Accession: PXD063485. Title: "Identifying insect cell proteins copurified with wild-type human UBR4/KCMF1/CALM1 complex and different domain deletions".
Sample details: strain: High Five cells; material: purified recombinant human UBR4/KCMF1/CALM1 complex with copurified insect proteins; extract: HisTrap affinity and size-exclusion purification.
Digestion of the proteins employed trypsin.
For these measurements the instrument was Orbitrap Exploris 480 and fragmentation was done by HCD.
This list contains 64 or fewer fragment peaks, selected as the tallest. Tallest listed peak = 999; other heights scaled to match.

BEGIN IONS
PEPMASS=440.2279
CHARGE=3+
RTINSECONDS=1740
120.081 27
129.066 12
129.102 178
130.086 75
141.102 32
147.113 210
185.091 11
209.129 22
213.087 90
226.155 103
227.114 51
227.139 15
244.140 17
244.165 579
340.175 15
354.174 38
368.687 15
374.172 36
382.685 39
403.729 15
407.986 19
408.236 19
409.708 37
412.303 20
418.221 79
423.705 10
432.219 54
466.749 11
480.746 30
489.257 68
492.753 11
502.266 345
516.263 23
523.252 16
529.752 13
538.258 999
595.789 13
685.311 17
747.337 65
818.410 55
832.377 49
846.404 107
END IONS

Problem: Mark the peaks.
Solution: 147.113 -> y1 | 244.165 -> y2 | 244.140 -> b2 | 354.174 -> b5^2 | 382.685 -> b6^2 | 432.219 -> b7^2 | 480.746 -> b8^2 | 538.258 -> b9^2 | 129.102 -> y1-18 | 130.086 -> y1-17 | 226.155 -> y2-18 | 227.139 -> y2-17 | 227.114 -> b2-17 | 747.337 -> b6-17 | 374.172 -> b6-17^2 | 846.404 -> b7-17 | 423.705 -> b7-17^2 | 185.091 -> PD-28 internal | 213.087 -> PD internal | 120.081 -> imm(F)

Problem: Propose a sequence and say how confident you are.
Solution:
- SRFC[+57.0215]RGVPDPK - high